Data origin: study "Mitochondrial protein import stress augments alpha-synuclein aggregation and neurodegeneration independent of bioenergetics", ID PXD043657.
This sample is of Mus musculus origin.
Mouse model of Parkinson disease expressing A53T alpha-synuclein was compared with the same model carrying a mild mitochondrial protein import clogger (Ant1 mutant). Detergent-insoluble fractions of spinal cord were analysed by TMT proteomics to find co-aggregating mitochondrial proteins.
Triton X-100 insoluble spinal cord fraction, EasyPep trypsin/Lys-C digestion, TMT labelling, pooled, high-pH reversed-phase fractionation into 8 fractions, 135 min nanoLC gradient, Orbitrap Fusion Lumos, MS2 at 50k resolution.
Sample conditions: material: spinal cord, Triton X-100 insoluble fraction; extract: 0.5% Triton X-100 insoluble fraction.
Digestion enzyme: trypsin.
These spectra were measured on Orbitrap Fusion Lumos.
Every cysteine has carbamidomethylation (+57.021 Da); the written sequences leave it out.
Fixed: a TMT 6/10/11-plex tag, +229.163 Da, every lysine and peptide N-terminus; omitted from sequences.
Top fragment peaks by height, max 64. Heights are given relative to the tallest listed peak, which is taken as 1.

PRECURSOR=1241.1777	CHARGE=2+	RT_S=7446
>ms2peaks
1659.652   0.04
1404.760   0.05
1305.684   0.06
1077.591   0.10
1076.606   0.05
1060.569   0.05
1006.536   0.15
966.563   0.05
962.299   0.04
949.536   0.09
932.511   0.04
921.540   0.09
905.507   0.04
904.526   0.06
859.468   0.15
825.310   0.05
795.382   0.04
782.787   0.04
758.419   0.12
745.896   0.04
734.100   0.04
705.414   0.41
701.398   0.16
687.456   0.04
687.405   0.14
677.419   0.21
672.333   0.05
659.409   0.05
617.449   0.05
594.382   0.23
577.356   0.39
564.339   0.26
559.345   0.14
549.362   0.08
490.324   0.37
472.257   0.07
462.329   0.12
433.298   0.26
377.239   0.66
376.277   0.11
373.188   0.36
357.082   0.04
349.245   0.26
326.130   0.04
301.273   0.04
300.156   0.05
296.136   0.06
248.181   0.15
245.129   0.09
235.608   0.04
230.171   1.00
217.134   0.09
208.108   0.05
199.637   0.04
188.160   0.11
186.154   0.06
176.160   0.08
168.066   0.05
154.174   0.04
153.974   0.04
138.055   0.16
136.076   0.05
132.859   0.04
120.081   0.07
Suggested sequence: FLSQPFQVAEVFTGHMGK (prob. 99%)
Mods: only the fixed ones
Molecular formula: C110[13C]8H179N25[15N]2O29S
Bonds covered: 14 of 17
Observed mass: 2480.341 Da
Residues the ladder does not order: P5-F6, A9-V11
Fragment annotation:
* 120.081 = imm(F)
* 217.134 = internal PF-CO
* 230.171 = intact tag
* 245.129 = internal PF
* 296.136 = internal TGH
* 300.156 = internal VAE
* 326.130 = internal GHM
* 349.245 = a1
* 373.188 = internal QPF
* 376.277 = y1
* 377.239 = b1
* 433.298 = y2
* 462.329 = a2
* 472.257 = internal PFQV
* 490.324 = b2
* 549.362 = a3
* 559.345 = b3-H2O
* 564.339 = y3
* 577.356 = b3
* 672.333 = internal PFQVAE
* 677.419 = a4
* 687.405 = b4-H2O
* 701.398 = y4
* 705.414 = b4
* 758.419 = y5
* 859.468 = y6
* 921.540 = a6
* 932.511 = b6-NH3
* 949.536 = b6
* 1006.536 = y7
* 1060.569 = b7-NH3
* 1077.591 = b7
* 1305.684 = y10
* 1404.760 = y11